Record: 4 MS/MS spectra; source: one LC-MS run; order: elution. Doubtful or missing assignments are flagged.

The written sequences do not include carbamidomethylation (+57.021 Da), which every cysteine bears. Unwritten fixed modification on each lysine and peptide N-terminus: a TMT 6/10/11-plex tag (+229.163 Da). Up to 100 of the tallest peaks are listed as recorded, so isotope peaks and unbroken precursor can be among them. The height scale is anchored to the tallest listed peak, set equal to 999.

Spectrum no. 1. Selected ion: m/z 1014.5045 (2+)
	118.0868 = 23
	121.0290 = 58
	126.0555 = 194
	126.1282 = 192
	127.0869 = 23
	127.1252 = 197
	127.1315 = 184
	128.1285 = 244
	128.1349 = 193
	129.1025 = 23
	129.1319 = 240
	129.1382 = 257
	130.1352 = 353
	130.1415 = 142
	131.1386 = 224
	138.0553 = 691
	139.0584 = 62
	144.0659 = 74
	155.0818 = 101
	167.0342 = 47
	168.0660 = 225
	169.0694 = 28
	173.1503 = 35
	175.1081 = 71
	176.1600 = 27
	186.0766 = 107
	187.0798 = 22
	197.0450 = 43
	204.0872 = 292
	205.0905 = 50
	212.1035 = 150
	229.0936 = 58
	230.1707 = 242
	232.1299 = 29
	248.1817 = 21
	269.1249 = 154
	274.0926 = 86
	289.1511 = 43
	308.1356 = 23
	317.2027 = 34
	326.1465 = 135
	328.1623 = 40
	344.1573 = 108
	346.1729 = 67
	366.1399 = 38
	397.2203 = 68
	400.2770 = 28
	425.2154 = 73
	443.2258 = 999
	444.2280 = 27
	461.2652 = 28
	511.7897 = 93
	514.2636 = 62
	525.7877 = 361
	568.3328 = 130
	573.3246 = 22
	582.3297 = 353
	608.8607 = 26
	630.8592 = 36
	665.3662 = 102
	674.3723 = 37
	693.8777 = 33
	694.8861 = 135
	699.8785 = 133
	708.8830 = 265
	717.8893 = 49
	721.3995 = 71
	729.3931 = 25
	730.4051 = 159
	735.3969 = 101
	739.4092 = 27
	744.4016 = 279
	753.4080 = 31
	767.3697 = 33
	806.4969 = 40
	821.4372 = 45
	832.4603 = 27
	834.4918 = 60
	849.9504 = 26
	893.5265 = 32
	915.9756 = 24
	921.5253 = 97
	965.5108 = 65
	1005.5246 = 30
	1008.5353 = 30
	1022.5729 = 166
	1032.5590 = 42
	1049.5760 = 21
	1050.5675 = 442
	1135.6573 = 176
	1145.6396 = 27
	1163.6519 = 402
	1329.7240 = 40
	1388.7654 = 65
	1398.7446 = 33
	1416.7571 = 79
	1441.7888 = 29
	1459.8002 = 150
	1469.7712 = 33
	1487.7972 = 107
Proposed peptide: SCKSELPSS(+79.97)APGGGGV [likely, 65%]; SCKSELPS(+79.97)SAPGGGGV [unlikely, 30%]
Peaks accounted for under the best match: 443.2258 (y6), 1050.5675 (b5), 1163.6519 (b6), 130.1352 (reporter), 744.4016 (b10-H3PO4^2), 708.8830 (b9-H3PO4^2), 129.1382 (reporter), 128.1285 (reporter), 230.1707 (whole tag), 129.1319 (reporter), 131.1386 (reporter), 127.1252 (reporter), 128.1349 (reporter), 126.1282 (reporter), 127.1315 (reporter), 1135.6573 (a6), 1022.5729 (a5), 269.1249 (int PGGG), 212.1035 (int PGG), 130.1415 (reporter), 326.1465 (int PGGGG), 1487.7972 (b10-H3PO4), 665.3662 (b8-H2O^2), 921.5253 (b4), 1416.7571 (b9-H3PO4), 175.1081 (y2), 346.1729 (y5), 965.5108 (precursor-H3PO4^2), 514.2636 (y7), 834.4918 (b3), 229.0936 (int GGGG), 821.4372 (b12-H3PO4^2), 289.1511 (y4), 1032.5590 (b5-H2O), 806.4969 (a3), 1329.7240 (b8-H2O), 674.3723 (b8^2), 317.2027 (b1), 767.3697 (y10-H3PO4), 893.5265 (a4), 232.1299 (y3), 444.2280 (y6 iso1), 1145.6396 (b6-H2O), 849.9504 (b13-H3PO4^2), 118.0868 (y1)

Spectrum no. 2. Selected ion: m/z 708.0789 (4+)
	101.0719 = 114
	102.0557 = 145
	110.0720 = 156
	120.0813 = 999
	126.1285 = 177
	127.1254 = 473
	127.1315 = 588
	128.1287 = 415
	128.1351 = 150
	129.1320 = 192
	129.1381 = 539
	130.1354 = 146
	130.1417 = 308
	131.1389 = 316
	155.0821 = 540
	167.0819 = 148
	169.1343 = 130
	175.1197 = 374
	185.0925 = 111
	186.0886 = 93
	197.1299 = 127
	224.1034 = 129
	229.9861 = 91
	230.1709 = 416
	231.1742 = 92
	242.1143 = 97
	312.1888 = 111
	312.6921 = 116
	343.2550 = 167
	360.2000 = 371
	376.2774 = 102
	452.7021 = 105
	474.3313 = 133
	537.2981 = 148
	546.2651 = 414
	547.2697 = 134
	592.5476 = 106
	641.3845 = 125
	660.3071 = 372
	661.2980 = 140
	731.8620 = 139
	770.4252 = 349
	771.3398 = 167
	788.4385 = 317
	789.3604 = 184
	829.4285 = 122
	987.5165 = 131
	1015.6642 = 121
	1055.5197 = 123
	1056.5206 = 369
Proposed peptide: LQSTEFS(+79.97)PSGSEAGSPGLQNGEGQR [possible, 60%]; LQSTEFSPSGSEAGS(+79.97)PGLQNGEGQR [unlikely, 20%]
Peaks accounted for under the best match: 120.0813 (imm F), 127.1315 (reporter), 155.0821 (int PG), 129.1381 (reporter), 127.1254 (reporter), 230.1709 (whole tag), 128.1287 (reporter), 546.2651 (y5), 175.1197 (y1), 660.3071 (y6), 360.2000 (y3), 770.4252 (b5-H2O), 788.4385 (b5), 131.1389 (reporter), 130.1417 (reporter), 129.1320 (reporter), 126.1285 (reporter), 771.3398 (y7-NH3), 343.2550 (b1), 128.1351 (reporter), 167.0819 (int PS-H2O), 130.1354 (reporter), 102.0557 (imm E), 547.2697 (y5 iso1), 224.1034 (int PSG-H2O), 641.3845 (b4-H2O), 1055.5197 (y10), 101.0719 (imm Q), 185.0925 (int PS), 242.1143 (int PSG), 186.0886 (int GQ), 231.1742 (whole tag iso1)

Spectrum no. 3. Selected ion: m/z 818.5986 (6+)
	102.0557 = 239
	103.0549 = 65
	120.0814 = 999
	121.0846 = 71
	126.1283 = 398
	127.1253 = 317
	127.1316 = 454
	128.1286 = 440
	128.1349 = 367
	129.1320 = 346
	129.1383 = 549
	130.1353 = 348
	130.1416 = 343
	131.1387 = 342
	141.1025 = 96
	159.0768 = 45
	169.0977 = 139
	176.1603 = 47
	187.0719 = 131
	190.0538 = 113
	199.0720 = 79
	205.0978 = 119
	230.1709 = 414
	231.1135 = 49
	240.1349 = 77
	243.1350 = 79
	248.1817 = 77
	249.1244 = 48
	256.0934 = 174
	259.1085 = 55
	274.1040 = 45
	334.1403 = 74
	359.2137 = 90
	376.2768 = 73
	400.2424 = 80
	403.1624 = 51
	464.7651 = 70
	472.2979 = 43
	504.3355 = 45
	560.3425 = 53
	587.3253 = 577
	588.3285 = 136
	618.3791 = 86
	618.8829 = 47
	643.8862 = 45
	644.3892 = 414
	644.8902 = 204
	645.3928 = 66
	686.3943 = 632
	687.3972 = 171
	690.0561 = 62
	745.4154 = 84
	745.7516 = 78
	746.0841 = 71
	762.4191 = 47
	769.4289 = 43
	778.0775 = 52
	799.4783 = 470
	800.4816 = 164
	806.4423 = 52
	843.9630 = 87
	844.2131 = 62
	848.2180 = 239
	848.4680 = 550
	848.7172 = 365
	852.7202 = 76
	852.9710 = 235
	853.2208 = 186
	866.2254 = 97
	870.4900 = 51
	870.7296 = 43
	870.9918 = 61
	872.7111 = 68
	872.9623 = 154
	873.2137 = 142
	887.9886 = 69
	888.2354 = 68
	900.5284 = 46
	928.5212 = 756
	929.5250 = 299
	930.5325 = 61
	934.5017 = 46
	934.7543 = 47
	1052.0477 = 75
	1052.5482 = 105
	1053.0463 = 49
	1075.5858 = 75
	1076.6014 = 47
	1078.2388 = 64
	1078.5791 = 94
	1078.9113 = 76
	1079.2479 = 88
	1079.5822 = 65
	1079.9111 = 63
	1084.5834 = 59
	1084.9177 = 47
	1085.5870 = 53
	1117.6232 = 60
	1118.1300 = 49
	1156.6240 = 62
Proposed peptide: EIDVLEFGESAPAASKENSAAPSPGRPQSAS(+79.97)PAKEEQK [likely, 65%]; EIDVLEFGESAPAASKENSAAPSPGRPQS(+79.97)ASPAKEEQK [unlikely, 15%]; EIDVLEFGESAPAASKENSAAPS(+79.97)PGRPQSASPAKEEQK [unlikely, 5%]
Peaks accounted for under the best match: 120.0814 (imm F), 928.5212 (b6), 686.3943 (b4), 587.3253 (b3), 129.1383 (reporter), 799.4783 (b5), 127.1316 (reporter), 128.1286 (reporter), 230.1709 (whole tag), 644.3892 (y7^2), 126.1283 (reporter), 128.1349 (reporter), 130.1353 (reporter), 129.1320 (reporter), 130.1416 (reporter), 131.1387 (reporter), 127.1253 (reporter), 929.5250 (b6 iso1), 102.0557 (imm E), 644.8902 (y7^2 iso1), 256.0934 (int GES-H2O), 687.3972 (b4 iso1), 800.4816 (b5 iso1), 169.0977 (int AP), 588.3285 (b3 iso1), 187.0719 (int GE), 205.0978 (int FG), 141.1025 (int AP-CO), 359.2137 (b1), 243.1350 (int LE), 240.1349 (int APA), 1075.5858 (b7), 334.1403 (int EFG), 376.2768 (y1), 121.0846 (imm F iso1), 645.3928 (y7^2 iso2), 870.9918 (y12-H3PO4^2 iso1), 930.5325 (b6 iso2), 1117.6232 (y17-H3PO4^2), 560.3425 (y5^2), 778.0775 (y17^3), 870.4900 (y12-H3PO4^2), 1118.1300 (y17-H3PO4^2 iso1), 762.4191 (y4), 900.5284 (a6), 274.1040 (int GES), 159.0768 (int SA), 504.3355 (y2), 472.2979 (b2)

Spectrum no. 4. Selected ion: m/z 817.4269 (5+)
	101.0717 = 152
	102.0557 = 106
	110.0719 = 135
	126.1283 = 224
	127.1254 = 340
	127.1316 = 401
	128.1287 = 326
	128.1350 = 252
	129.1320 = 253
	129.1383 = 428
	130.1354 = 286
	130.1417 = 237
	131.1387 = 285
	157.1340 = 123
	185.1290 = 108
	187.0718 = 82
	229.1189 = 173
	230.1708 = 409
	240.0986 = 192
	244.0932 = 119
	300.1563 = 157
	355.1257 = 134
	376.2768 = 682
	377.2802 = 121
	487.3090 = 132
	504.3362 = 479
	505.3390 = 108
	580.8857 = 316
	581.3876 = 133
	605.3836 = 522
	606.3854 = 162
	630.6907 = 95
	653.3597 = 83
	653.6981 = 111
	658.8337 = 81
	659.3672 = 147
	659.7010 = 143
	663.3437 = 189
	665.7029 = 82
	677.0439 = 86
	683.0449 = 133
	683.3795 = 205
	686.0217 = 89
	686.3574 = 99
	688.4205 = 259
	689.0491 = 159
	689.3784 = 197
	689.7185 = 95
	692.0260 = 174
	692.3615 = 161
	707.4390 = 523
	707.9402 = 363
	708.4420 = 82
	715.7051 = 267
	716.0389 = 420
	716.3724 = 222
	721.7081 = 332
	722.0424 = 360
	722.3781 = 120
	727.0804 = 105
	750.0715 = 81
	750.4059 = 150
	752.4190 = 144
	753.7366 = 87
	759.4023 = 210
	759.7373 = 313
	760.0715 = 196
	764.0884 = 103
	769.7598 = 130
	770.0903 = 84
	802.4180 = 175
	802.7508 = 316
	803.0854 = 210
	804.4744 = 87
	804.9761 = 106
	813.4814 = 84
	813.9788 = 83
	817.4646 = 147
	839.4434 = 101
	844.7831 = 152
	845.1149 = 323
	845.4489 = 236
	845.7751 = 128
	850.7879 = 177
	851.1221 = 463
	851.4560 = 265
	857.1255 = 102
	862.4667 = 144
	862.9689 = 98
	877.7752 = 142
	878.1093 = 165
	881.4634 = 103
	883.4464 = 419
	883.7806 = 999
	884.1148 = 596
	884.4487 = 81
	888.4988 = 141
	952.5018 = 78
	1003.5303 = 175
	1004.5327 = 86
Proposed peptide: KKSEPSS(+79.97)PDHGSSAIEQDLAALDAEM(+15.99)TQK [probable, 95%]
Peaks accounted for: 883.7806 (b18^3 iso1), 376.2768 (y1), 884.1148 (b18^3 iso2), 707.4390 (b7-H3PO4^2), 605.3836 (y3), 504.3362 (y2), 129.1383 (reporter), 883.4464 (b18^3), 230.1708 (whole tag), 127.1316 (reporter), 707.9402 (b7-H3PO4^2 iso1), 722.0424 (b14^3 iso1), 127.1254 (reporter), 721.7081 (b14^3), 128.1287 (reporter), 580.8857 (b4^2), 802.7508 (b16^3 iso1), 759.7373 (b15^3 iso1), 130.1354 (reporter), 131.1387 (reporter), 688.4205 (y4-CH4SO), 129.1320 (reporter), 128.1350 (reporter), 130.1417 (reporter), 126.1283 (reporter), 759.4023 (b15^3), 803.0854 (b16^3 iso2), 760.0715 (b15^3 iso2), 1003.5303 (y7-CH4SO), 802.4180 (b16^3), 606.3854 (y3 iso1), 300.1563 (int DLA), 101.0717 (imm Q), 817.4646 (y5-CH4SO), 752.4190 (y4), 862.4667 (b9^2), 888.4988 (y6-CH4SO), 110.0719 (imm H), 581.3876 (b4^2 iso1), 487.3090 (y2-NH3), 377.2802 (y1 iso1), 722.3781 (b14^3 iso2), 505.3390 (y2 iso1), 102.0557 (imm E), 881.4634 (y5), 862.9689 (b9^2 iso1), 1004.5327 (y7-CH4SO iso1), 813.4814 (b9-H3PO4^2), 813.9788 (b9-H3PO4^2 iso1), 708.4420 (b7-H3PO4^2 iso2), 884.4487 (b18^3 iso3), 952.5018 (y6)

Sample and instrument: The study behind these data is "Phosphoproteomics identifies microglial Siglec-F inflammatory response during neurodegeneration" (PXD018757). The sample under study is from Mus musculus. The sample: method: TMT labelled, phosphopeptide enrichment, LC-MS/MS. Peptides were produced with trypsin as the protease. The data were collected using HCD fragmentation.